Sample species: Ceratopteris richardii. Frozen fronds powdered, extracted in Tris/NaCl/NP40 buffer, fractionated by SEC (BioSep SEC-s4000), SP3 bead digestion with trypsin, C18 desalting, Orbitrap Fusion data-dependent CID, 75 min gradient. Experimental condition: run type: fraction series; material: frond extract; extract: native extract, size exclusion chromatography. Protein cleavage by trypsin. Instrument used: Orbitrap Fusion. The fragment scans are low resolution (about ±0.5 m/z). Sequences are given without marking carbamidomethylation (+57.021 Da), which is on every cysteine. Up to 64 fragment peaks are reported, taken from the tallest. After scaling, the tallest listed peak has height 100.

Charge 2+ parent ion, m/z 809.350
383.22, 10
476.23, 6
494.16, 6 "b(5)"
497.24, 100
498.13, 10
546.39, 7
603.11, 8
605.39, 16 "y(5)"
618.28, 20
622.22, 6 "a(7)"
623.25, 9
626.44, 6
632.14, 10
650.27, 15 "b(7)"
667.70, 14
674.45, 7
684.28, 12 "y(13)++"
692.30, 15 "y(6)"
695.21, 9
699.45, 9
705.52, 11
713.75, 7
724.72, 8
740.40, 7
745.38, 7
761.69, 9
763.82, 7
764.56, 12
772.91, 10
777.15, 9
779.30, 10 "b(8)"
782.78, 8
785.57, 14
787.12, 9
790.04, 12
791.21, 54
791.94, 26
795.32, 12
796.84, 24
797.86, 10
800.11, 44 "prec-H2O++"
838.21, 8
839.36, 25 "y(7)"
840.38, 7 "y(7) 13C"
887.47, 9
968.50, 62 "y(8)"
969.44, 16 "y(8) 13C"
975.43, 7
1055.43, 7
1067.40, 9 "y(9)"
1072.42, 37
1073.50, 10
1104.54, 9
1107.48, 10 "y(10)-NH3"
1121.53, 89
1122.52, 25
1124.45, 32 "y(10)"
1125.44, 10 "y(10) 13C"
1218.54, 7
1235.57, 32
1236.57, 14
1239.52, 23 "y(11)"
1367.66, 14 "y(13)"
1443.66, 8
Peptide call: SYGADGVEFSEEAEK (99%)
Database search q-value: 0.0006
Protein match: formate--tetrahydrofolate ligase (KP509_34G019000, A0A8T2QIR7)
Residues: 533-547